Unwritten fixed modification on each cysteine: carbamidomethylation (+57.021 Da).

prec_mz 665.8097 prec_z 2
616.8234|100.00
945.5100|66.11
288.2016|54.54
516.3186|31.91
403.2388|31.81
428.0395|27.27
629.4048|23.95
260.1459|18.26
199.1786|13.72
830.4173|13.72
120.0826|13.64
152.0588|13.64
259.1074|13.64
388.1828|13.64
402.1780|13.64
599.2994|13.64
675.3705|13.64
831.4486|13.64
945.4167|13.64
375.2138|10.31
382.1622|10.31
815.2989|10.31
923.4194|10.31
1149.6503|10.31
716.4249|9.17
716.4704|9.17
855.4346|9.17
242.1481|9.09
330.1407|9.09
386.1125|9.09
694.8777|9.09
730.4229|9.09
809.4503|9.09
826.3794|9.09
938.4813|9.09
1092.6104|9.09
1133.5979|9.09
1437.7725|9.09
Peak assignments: Imm-F = 120.0826, y2 = 288.2016, b3 = 386.1125, b4-H3PO4 = 402.1780, y4 = 516.3186, precursor-H3PO4 2+ = 616.8234, y5 = 629.4048, y6 = 716.4249, b7 = 815.2989, b8-H3PO4 = 830.4173, y7 = 831.4486, b9-H3PO4 = 945.4167, y8 = 945.5100
Match: T(ph)GFNDSLLDIR
Estimated confidence: confident
Modified residues: phosphorylation on T1 | Calculated mass: 1329.5966 Da | Mass error: +6.2 ppm | Explained intensity: 55% | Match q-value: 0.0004 | Source protein: D-tagatose-1,6-bisphosphate aldolase subunit GatZ (gatZ, Q8X7H4) | Residues: 332-342 | Protein's organism: Escherichia coli | Stretches of unproven order: T1-F3, L8-D9, I10-R11

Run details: Sample: Escherichia coli. Sample details: extract: phosphopeptide enrichment. Protease for the digest: trypsin. Mass spectrometer used: TripleTOF 5600.